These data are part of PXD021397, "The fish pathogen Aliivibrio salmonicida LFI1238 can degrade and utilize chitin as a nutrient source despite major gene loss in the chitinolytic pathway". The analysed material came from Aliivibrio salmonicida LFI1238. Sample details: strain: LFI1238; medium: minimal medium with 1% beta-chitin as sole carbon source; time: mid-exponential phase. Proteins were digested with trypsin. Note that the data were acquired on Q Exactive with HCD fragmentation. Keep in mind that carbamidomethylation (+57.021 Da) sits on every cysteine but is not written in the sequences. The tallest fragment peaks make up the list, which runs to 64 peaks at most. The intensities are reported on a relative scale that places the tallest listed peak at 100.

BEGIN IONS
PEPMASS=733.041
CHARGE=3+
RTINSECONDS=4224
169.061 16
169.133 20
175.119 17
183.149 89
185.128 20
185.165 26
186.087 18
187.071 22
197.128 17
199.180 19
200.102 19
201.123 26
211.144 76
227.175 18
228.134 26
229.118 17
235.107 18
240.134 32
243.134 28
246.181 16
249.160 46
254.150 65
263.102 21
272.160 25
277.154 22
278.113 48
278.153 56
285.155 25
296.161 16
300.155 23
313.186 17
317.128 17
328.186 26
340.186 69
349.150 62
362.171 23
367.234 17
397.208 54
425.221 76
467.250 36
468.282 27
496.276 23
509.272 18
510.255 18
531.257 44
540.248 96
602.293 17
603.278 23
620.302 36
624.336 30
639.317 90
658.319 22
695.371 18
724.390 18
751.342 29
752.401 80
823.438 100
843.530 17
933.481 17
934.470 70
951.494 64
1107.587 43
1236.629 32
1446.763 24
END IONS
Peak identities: y2+ at 278.153, y3+ at 425.221, y4+ at 540.248, y5+ at 639.317, y6+ at 752.401, y7+ at 823.438, y8+ at 951.494, y10+ at 1107.587, y11+ at 1236.629, y13+ at 1446.763, b3+ at 272.160, b6+ at 620.302, b7+ at 751.342, y8-H2O+ at 933.481, y8-NH3+ at 934.470, y8-H2O++ at 467.250, b3-H2O+ at 254.150, b5-H2O+ at 531.257, b6-H2O+ at 602.293, b6-NH3+ at 603.278, internal EG-H2O at 169.061, internal PL-CO at 183.149, internal AL at 185.128, internal NA at 186.087, internal EG at 187.071, internal QA at 200.102, internal SI at 201.123, internal PL at 211.144, internal VQ at 228.134, internal DF-CO at 235.107, internal LE at 243.134, internal IY-CO at 249.160, internal DF at 263.102, internal IY at 277.154, internal YN at 278.113, internal GVQ at 285.155, internal LEG at 300.155, internal QAL at 313.186, internal NAM at 317.128, internal LVD at 328.186, internal PLE at 340.186, internal YNA at 349.150, internal VDF at 362.171, internal PLEG at 397.208, internal PLEGV at 496.276, internal PLEGVQ at 624.336
Plausible peptides:
- ASIYNAMPLEGVQALVDFMK | 99%
Elemental formula: C99H157N23O29S2 | Calculated mass: 2196.0959 Da | Species: Aliivibrio salmonicida | Stretches of unproven order: A1-I3, Y4-A6, P8-L9, G11-V12, M19-K20